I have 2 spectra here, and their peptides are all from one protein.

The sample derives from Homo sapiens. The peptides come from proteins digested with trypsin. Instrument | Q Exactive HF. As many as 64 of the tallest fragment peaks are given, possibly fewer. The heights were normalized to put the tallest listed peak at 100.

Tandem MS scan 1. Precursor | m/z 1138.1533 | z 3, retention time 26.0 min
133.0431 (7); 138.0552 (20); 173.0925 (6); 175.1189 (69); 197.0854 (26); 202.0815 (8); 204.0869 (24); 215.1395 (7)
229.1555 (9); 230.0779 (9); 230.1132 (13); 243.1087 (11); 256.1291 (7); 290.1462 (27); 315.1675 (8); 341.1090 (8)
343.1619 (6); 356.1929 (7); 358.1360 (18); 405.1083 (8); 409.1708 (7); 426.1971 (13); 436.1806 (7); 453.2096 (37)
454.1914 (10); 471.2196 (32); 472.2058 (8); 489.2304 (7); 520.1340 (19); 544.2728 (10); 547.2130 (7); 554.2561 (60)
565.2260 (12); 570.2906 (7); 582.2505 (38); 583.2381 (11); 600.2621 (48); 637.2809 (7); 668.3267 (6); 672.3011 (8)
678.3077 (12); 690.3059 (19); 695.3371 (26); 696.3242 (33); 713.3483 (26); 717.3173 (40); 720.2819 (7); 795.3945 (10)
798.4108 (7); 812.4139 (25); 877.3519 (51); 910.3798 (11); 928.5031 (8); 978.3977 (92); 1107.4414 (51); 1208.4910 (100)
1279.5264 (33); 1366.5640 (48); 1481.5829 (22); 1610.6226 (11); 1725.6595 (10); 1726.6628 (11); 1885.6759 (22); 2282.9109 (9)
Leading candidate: ELDNQIVTATQSNIC[+57.0215]DEDSATETC[+57.0215]YTYDR (0.99)
Peak annotations: 175.1189 y1, 290.1462 y2, 453.2096 y3, 554.2561 y4, 717.3173 y5, 877.3519 y6, 978.3977 y7, 1107.4414 y8, 1208.4910 y9, 1279.5264 y10, 1366.5640 y11, 1481.5829 y12, 1610.6226 y13, 1725.6595 y14, 1885.6759 y15, 472.2058 b4, 600.2621 b5, 713.3483 b6, 812.4139 b7, 436.1806 y3-NH3, 454.1914 b4-H2O, 582.2505 b5-H2O, 583.2381 b5-NH3, 695.3371 b6-H2O, 696.3242 b6-NH3, 795.3945 b7-NH3, 215.1395 a2, 173.0925 internal TA, 202.0815 internal SN, 230.0779 internal DN, 230.1132 internal TQ, 243.1087 internal NQ, 315.1675 internal SNI, 343.1619 internal LDN, 356.1929 internal NQI, 358.1360 internal DNQ, 405.1083 internal C[+57.0215]DE, 471.2196 internal LDNQ, 520.1340 internal C[+57.0215]DED, 133.0431 imm C(cam), 1726.6628 y14 isotope

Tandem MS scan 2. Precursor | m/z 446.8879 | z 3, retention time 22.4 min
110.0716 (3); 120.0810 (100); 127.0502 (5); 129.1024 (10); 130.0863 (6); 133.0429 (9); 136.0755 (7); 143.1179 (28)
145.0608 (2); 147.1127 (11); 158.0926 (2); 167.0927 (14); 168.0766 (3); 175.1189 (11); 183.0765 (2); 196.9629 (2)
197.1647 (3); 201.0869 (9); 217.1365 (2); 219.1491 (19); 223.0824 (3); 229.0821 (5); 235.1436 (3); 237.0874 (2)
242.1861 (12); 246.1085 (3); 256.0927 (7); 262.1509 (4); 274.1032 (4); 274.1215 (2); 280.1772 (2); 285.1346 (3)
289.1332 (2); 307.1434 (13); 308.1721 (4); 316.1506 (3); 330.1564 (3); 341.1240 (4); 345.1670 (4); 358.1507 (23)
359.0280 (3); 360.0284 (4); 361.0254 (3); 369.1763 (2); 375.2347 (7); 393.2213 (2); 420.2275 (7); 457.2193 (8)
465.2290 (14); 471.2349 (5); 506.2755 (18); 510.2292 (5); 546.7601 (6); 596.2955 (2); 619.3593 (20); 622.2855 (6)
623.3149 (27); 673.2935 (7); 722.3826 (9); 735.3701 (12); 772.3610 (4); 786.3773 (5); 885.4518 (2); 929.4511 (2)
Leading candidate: FVYH[+57.0215]LSDLC[+57.0215]K (0.90)
Peak annotations: 147.1127 y1, 307.1434 y2, 420.2275 y3, 622.2855 y5, 735.3701 y6, 929.4511 y7, 465.2290 y7^2+, 546.7601 y8^2+, 596.2955 y9^2+, 129.1024 y1-H2O, 130.0863 y1-NH3, 289.1332 y2-H2O, 219.1491 a2, 316.1506 internal LSD, 457.2193 internal VYH[+57.0215], 471.2349 internal YH[+57.0215]L, 510.2292 internal H[+57.0215]LSD, 110.0716 imm H, 120.0810 imm F, 133.0429 imm C(cam), 136.0755 imm Y

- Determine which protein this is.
  Immunoglobulin J chain (JCHAIN, P01591).

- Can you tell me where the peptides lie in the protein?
  FVYHLSDLCK (83-92), ELDNQIVTATQSNICDEDSATETCYTYDR (100-128).

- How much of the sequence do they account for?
  39 of the 159 residues, or 25%.